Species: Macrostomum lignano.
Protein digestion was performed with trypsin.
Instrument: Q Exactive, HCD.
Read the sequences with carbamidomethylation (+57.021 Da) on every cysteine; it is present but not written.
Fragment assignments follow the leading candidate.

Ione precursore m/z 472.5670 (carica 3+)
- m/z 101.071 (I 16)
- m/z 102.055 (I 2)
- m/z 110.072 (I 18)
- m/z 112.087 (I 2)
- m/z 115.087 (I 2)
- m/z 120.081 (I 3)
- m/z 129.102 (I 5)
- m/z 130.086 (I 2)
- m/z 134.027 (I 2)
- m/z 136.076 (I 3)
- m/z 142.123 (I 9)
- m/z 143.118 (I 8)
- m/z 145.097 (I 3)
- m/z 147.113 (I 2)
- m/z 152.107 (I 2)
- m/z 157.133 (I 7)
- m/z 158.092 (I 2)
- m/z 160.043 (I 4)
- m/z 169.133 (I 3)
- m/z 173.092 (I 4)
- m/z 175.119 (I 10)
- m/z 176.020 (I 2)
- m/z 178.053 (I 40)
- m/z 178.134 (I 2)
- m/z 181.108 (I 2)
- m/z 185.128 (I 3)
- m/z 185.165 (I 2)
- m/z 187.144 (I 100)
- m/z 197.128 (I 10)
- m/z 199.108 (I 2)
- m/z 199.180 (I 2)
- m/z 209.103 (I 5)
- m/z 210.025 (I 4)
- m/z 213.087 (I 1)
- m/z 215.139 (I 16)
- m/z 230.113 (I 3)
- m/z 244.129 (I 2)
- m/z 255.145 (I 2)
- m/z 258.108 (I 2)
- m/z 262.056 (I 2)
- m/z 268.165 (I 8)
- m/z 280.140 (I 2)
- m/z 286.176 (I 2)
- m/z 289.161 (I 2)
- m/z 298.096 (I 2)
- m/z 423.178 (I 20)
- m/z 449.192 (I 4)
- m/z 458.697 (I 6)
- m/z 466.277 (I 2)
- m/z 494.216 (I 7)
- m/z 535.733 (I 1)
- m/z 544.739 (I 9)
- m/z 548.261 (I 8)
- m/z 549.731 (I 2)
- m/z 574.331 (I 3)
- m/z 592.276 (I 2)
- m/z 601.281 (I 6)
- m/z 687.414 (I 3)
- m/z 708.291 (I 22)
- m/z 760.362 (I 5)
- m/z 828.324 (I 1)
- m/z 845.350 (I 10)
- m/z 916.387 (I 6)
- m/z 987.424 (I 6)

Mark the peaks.
110.072 = immonium H; 112.087 = immonium R-NH3; 145.097 = int. TA-CO; 158.092 = y1-NH3; 173.092 = int. TA; 175.119 = y1; 181.108 = int. AH-CO; 187.144 = a2; 197.128 = b2-H2O; 209.103 = int. AH; 215.139 = b2; 244.129 = int. TAA; 268.165 = int. LTA-H2O; 280.140 = int. AAH; 286.176 = int. LTA; 289.161 = y2; 298.096 = int. HC; 423.178 = y6++; 449.192 = y3; 458.697 = y7++; 494.216 = y8++; 535.733 = y9-H2O++; 544.739 = y9++; 548.261 = y4; 592.276 = y10-H2O++; 601.281 = y10++; 708.291 = y5; 828.324 = y6-NH3; 845.350 = y6; 916.387 = y7; 987.424 = y8

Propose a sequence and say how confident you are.
TILTAAHCVCNR
Estimated probability: 0.99

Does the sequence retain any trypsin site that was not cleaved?
None.